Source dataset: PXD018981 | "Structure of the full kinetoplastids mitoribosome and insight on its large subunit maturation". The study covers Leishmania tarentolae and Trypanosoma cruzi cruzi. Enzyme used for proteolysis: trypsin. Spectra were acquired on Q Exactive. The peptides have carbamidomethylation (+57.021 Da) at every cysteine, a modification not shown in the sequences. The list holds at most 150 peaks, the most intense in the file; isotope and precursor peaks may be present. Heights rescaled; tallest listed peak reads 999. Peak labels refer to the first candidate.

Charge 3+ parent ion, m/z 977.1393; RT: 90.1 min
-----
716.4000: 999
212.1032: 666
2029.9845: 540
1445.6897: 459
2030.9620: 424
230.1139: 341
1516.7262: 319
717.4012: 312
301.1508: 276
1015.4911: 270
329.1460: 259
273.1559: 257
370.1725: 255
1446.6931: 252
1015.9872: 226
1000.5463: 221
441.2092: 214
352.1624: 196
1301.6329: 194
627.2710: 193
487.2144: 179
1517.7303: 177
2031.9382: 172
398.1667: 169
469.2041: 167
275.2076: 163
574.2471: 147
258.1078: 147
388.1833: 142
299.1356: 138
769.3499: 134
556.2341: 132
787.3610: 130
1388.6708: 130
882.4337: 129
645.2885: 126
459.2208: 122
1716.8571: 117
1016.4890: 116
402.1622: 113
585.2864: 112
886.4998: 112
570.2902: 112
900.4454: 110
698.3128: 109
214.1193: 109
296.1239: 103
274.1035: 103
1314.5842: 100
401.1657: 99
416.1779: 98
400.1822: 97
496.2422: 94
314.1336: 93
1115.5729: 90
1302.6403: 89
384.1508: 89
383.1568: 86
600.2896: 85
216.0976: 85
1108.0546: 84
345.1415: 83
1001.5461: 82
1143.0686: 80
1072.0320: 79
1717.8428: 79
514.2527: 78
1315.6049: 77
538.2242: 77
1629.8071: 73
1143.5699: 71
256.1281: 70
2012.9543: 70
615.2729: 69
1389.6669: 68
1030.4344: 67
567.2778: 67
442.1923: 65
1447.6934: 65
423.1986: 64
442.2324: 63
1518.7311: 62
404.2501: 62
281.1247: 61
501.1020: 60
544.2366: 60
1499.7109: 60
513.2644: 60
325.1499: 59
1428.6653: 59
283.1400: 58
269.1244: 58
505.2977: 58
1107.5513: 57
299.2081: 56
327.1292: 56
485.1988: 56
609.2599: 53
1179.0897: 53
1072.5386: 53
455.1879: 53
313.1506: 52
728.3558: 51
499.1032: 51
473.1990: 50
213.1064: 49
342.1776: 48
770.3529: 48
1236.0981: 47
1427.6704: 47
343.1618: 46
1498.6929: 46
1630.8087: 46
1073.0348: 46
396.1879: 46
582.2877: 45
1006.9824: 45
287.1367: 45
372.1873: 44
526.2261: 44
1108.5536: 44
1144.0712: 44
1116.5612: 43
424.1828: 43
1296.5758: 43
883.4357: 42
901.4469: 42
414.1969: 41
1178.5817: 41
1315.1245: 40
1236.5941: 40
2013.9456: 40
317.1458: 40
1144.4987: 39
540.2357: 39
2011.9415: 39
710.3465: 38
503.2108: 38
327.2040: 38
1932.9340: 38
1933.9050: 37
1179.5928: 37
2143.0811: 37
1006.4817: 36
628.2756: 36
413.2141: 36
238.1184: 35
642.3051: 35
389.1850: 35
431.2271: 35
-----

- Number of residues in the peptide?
  It has 31 residues.

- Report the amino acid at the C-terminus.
  Lysine, K.

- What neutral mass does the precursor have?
  2928.396 Da, the result of (m/z minus 1.00728) times 3.

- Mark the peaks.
  275.2076 y(2), 404.2501 y(3), 505.2977 y(4), 716.4000 y(6), 886.4998 y(8), 1000.5463 y(9), 1115.5729 y(10), 1301.6329 y(12), 1388.6708 y(13), 1445.6897 y(14), 1516.7262 y(15), 1629.8071 y(16), 1716.8571 y(17), 1932.9340 y(19), 2029.9845 y(20), 1015.4911 y(20)^2, 1072.0320 y(21)^2, 1107.5513 y(22)^2, 1143.0686 y(23)^2, 1178.5817 y(24)^2, 1236.0981 y(25)^2, 1315.1245 y(27)^2, 230.1139 b(3), 301.1508 b(4), 388.1833 b(5), 459.2208 b(6), 574.2471 b(7), 645.2885 b(8), 787.3610 b(10), 900.4454 b(11), 1427.6704 y(14)-H2O, 1428.6653 y(14)-NH3, 1499.7109 y(15)-NH3, 2011.9415 y(20)-H2O, 2012.9543 y(20)-NH3, 1006.4817 y(20)-H2O^2, 212.1032 b(3)-H2O, 283.1400 b(4)-H2O, 370.1725 b(5)-H2O, 441.2092 b(6)-H2O, 556.2341 b(7)-H2O, 627.2710 b(8)-H2O, 698.3128 b(9)-H2O, 769.3499 b(10)-H2O, 882.4337 b(11)-H2O, 273.1559 a(4), 431.2271 a(6), 214.1193 internal AAA, 216.0976 internal NT, 258.1078 internal ADA, 274.1035 internal SAD, 287.1367 internal GASA, 296.1239 internal PSE-H2O, 313.1506 internal PNT, 314.1336 internal PSE, 317.1458 internal TGAS, 327.1292 internal NTE-H2O, 327.2040 internal AAAL, 329.1460 internal ADAA, 345.1415 internal NTE, 400.1822 internal DNGL, 401.1657 internal PSES, 442.1923 internal PNTE, 514.2527 internal PSESL, 570.2902 internal PNTEK, 585.2864 internal PSESLA, 213.1064 b(3)-H2O isotope, 389.1850 b(5) isotope, 628.2756 b(8)-H2O isotope, 717.4012 y(6) isotope, 770.3529 b(10)-H2O isotope, 883.4357 b(11)-H2O isotope, 901.4469 b(11) isotope, 1001.5461 y(9) isotope, 1006.9824 y(20)-H2O^2 isotope, 1015.9872 y(20)^2 isotope, 1016.4890 y(20)^2 2nd isotope, 1072.5386 y(21)^2 isotope, 1073.0348 y(21)^2 2nd isotope, 1108.0546 y(22)^2 isotope, 1108.5536 y(22)^2 2nd isotope, 1143.5699 y(23)^2 isotope, 1144.0712 y(23)^2 2nd isotope, 1179.0897 y(24)^2 isotope, 1179.5928 y(24)^2 2nd isotope, 1236.5941 y(25)^2 isotope, 1302.6403 y(12) isotope, 1389.6669 y(13) isotope, 1446.6931 y(14) isotope, 1447.6934 y(14) 2nd isotope, 1517.7303 y(15) isotope, 1518.7311 y(15) 2nd isotope, 1630.8087 y(16) isotope, 2013.9456 y(20)-NH3 isotope

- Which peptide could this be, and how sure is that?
  1) ATGASADAAALPSESLAGSGEDNGLPNTEKK [secure]

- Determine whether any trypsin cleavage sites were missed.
  Total missed: 1 (after K30).

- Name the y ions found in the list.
  y2, y3, y4, y6, y8, y9, y10, y12, y13, y14, y15, y16, y17, y19, y20, y21, y22, y23, y24, y25 and y27.

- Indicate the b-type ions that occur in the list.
  b3, b4, b5, b6, b7, b8, b10 and b11.

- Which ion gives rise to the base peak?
  m/z 716.4000 is y(6): the last 6 residues (PNTEKK), charge 1+.